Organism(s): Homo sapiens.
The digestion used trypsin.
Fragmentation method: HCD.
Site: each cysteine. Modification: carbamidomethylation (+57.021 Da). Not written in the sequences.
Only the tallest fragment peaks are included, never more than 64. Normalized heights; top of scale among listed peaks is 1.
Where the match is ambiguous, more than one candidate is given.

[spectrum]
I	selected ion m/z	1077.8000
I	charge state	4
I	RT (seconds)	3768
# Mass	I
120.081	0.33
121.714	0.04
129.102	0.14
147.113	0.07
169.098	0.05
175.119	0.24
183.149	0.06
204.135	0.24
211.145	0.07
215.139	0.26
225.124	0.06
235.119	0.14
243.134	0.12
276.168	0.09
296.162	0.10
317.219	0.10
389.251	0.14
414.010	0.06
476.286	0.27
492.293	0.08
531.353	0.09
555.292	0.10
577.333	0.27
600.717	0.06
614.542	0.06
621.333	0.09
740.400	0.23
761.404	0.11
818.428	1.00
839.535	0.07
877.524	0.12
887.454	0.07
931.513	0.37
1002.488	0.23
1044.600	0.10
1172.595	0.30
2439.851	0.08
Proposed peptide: (ac)-LRTACERAKRTLSSSTQANLEIDSLYEGIDFYTSITR
Confidence: 0.90
Also possible: none close
Formula: C184H299N53O64S | Precursor error: +5.0 ppm | Cleavages seen: 9 of 36 | Species: Homo sapiens | Neutral mass: 4307.171 Da | Order not shown by the fragments: L1-E27, G28-I29
What each peak is: F immonium at 120.081, y1 at 175.119, y2 at 276.168, y3 at 389.251, y4 at 476.286, y5 at 577.333, y6 at 740.400, y7 at 887.454, y8 at 1002.488, y10 at 1172.595